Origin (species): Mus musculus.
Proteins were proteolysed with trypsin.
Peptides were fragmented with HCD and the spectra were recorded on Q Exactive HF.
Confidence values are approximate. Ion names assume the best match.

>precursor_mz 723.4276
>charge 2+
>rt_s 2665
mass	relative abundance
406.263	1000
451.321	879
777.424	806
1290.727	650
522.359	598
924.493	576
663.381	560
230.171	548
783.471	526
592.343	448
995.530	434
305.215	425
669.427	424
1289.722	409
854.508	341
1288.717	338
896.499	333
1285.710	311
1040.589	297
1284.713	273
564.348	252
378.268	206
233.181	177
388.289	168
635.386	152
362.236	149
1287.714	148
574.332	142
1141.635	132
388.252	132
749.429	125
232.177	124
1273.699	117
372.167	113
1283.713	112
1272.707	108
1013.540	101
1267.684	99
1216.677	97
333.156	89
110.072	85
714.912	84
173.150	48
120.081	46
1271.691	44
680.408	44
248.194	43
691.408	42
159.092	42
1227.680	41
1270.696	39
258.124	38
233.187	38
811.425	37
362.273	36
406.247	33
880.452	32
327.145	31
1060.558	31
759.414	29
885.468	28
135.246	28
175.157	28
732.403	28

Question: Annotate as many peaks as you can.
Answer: b1 at 406.26; y1 at 451.32; b4 at 777.42; y2 at 522.36; b5 at 924.49; b3 at 663.38; y4 at 783.47; b2 at 592.34; b6 at 995.53; intact tag at 305.22; y3 at 669.43; y5 at 854.51; a5 at 896.50; y6 at 1040.59; a2 at 564.35; a1 at 378.27; a3 at 635.39; b2-H2O at 574.33; a4 at 749.43; internal-WAN at 372.17; internal-ANF at 333.16; parent-NH3(2+) at 714.91; Imm-F at 120.08; Imm-W at 159.09; internal-WA at 258.12; b4-H2O at 759.41

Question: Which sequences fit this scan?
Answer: {"(tmtpro)-TWANFAK(tmtpro)": "high, 99%"}

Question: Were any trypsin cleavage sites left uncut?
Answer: The peptide contains none.